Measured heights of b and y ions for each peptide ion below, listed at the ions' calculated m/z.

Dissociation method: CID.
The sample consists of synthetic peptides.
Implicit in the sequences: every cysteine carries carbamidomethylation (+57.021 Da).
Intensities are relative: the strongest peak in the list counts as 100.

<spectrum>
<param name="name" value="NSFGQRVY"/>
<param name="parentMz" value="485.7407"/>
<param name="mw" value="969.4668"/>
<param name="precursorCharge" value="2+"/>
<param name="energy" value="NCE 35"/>
<moz>182.081 202.082 281.150 311.669 345.670 349.151 385.203 395.204 406.172 428.719 437.251 534.231 565.309 622.331 690.332 769.399 789.400 856.431</moz>
<ab>31 27 9 1 8 46 21 46 6 15 18 6 11 100 13 81 56 2</ab>
<assignment>"y1" "b2" "y2" "y5++" "b6++" "b3" "y6++" "b7++" "b4" "y7++" "y3" "b5" "y4" "y5" "b6" "y6" "b7" "y7"</assignment>
</spectrum>

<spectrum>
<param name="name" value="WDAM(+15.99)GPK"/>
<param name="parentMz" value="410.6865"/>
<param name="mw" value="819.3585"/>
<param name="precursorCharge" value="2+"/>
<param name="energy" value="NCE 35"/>
<moz>302.114 519.260 520.186 634.286</moz>
<ab>43 100 29 71</ab>
<assignment>"b2" "y5" "b4" "y6"</assignment>
</spectrum>

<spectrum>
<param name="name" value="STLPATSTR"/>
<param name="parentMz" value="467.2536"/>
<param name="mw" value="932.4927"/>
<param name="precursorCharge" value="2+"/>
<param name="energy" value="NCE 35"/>
<moz>189.087 302.171 316.672 363.199 373.214 535.283 571.309 632.336 745.420</moz>
<ab>4 8 29 3 38 3 2 100 10</ab>
<assignment>"b2" "b3" "y6++" "y3" "y7++" "y5" "b6" "y6" "y7"</assignment>
</spectrum>

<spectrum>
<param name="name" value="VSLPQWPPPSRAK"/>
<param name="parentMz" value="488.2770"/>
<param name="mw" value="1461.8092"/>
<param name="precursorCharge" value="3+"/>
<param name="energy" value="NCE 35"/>
<moz>187.108 300.192 376.724 469.764 525.303 533.793 558.336 582.320 623.341 638.862 655.389 658.859 682.378 711.382 752.441</moz>
<ab>4 1 9 3 2 1 1 100 1 29 4 1 38 2 2</ab>
<assignment>"b2" "b3" "y7++" "y8++" "b5" "y9++" "y5" "y10++" "b11++" "y11++" "y6" "b12++" "y12++" "b6" "y7"</assignment>
</spectrum>

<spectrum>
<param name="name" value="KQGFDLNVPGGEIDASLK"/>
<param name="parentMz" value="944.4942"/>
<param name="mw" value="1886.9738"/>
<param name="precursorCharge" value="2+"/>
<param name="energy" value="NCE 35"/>
<moz>347.229 418.266 461.251 533.293 576.278 646.377 689.362 775.420 787.907 803.405 814.899 832.441 871.441 880.447 889.463 902.473 986.515 999.526 1085.584 1199.627 1242.611 1312.711 1355.695 1427.738 1470.722 1541.759 1574.806 1628.792 1631.828 1741.875</moz>
<ab>1 8 1 3 8 5 5 1 1 5 1 2 5 8 5 48 100 1 11 11 3 16 3 5 11 3 1 2 6 2</ab>
<assignment>"y3" "y4" "b4" "y5" "b5" "y6" "b6" "y7" "y15++" "b7" "b16++" "y8" "b17++" "y17++" "y9" "b8" "y10" "b9" "y11" "y12" "b12" "y13" "b13" "y14" "b14" "b15" "y15" "b16" "y16" "b17"</assignment>
</spectrum>

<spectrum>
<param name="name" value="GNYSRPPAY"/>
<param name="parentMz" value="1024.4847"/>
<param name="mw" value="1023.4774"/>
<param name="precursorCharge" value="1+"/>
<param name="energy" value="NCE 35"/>
<moz>335.135 350.171 422.167 447.224 578.268 603.325 675.321 690.357 843.411 853.420</moz>
<ab>2 6 4 64 100 3 2 5 15 5</ab>
<assignment>"b3" "y3" "b4" "y4" "b5" "y5" "b6" "y6" "b8" "y7"</assignment>
</spectrum>

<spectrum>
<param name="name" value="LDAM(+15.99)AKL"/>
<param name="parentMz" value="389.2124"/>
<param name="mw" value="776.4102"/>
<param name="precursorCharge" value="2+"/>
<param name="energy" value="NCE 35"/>
<moz>132.102 229.118 260.197 275.157 300.155 323.665 331.234 332.670 447.191 478.269 518.228 549.307 646.323 664.333</moz>
<ab>14 49 4 6 7 22 11 4 7 11 14 100 35 40</ab>
<assignment>"y1" "b2" "y2" "y5++" "b3" "b6++" "y3" "y6++" "b4" "y4" "b5" "y5" "b6" "y6"</assignment>
</spectrum>

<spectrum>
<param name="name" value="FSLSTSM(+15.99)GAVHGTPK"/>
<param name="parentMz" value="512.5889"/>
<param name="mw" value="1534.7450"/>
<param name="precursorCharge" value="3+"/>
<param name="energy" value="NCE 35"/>
<moz>235.108 244.166 348.192 383.714 402.235 435.224 457.232 500.748 539.294 551.271 594.788 596.277 638.362 646.801 651.330 694.846</moz>
<ab>14 1 2 1 1 5 2 58 2 24 65 9 3 2 100 27</ab>
<assignment>"b2" "y2" "b3" "y8++" "y4" "b4" "y9++" "y10++" "y5" "y11++" "y12++" "b12++" "y6" "b13++" "y13++" "y14++"</assignment>
</spectrum>

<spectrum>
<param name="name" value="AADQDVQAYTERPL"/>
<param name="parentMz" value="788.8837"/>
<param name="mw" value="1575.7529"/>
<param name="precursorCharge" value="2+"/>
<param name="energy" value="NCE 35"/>
<moz>229.155 258.108 385.256 386.167 501.194 514.298 600.262 615.346 660.333 674.810 717.847 723.336 728.321 778.409 799.358 849.446 962.421 977.505 1063.469 1076.573 1191.600 1192.512 1348.613</moz>
<ab>11 2 29 7 9 20 26 100 8 39 6 4 22 40 13 58 55 69 11 19 13 26 73</ab>
<assignment>"y2" "b3" "y3" "b4" "b5" "y4" "b6" "y5" "y11++" "b12++" "y12++" "b13++" "b7" "y6" "b8" "y7" "b9" "y8" "b10" "y9" "y10" "b11" "b12"</assignment>
</spectrum>

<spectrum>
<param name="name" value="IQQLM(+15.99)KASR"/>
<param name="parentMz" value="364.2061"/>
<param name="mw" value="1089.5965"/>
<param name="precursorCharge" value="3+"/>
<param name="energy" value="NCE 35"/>
<moz>131.579 175.119 231.145 242.150 262.151 304.663 333.188 370.208 425.234 458.750 461.283 483.293 489.263 630.328</moz>
<ab>5 2 3 19 3 5 7 2 100 2 4 2 57 1</ab>
<assignment>"y2++" "y1" "y4++" "b2" "y2" "y5++" "y3" "b3" "y7++" "b8++" "y4" "b4" "y8++" "b5"</assignment>
</spectrum>

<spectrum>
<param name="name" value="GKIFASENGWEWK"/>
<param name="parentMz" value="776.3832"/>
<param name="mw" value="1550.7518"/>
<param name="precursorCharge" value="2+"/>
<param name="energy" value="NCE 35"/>
<moz>299.208 333.192 446.276 462.235 517.313 518.230 604.345 610.291 627.283 648.314 683.825 703.330 705.336 733.388 747.872 819.378 847.431 904.452 948.421 1035.453 1090.532 1106.490 1219.574 1253.559 1366.643 1405.654</moz>
<ab>19 41 21 11 30 11 10 1 8 11 6 7 26 20 5 37 10 7 26 99 23 87 56 100 46 19</ab>
<assignment>"b3" "y2" "b4" "y3" "b5" "y8++" "b6" "b11++" "y10++" "y4" "y11++" "b12++" "y5" "b7" "y12++" "y6" "b8" "b9" "y7" "y8" "b10" "y9" "b11" "y10" "y11" "b12"</assignment>
</spectrum>

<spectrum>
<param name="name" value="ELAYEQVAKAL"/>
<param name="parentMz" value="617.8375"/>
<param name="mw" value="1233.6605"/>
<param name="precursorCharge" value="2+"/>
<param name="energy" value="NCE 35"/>
<moz>203.139 243.134 314.171 315.203 331.234 402.271 461.256 477.234 496.774 501.340 516.772 552.290 553.316 606.277 629.398 734.336 758.441 833.404 904.441 921.504 992.541 1032.536 1103.573 1105.625</moz>
<ab>21 5 6 1 24 17 3 4 5 10 43 100 4 6 7 4 17 14 43 12 13 44 14 2</ab>
<assignment>"y2" "b2" "b3" "y6++" "y3" "y4" "y8++" "b4" "y9++" "y5" "b9++" "b10++" "y10++" "b5" "y6" "b6" "y7" "b7" "b8" "y8" "y9" "b9" "b10" "y10"</assignment>
</spectrum>

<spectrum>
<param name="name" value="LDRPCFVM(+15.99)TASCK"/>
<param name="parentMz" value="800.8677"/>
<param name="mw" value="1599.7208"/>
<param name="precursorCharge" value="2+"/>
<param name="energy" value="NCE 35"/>
<moz>307.143 385.219 394.175 566.260 686.812 713.296 789.371 888.440 1035.475 1207.560 1216.516 1294.592 1454.623</moz>
<ab>10 20 20 20 100 10 10 30 20 30 20 20 10</ab>
<assignment>"y2" "b3" "y3" "y5" "y11++" "y6" "b6" "b7" "b8" "b10" "y10" "b11" "b12"</assignment>
</spectrum>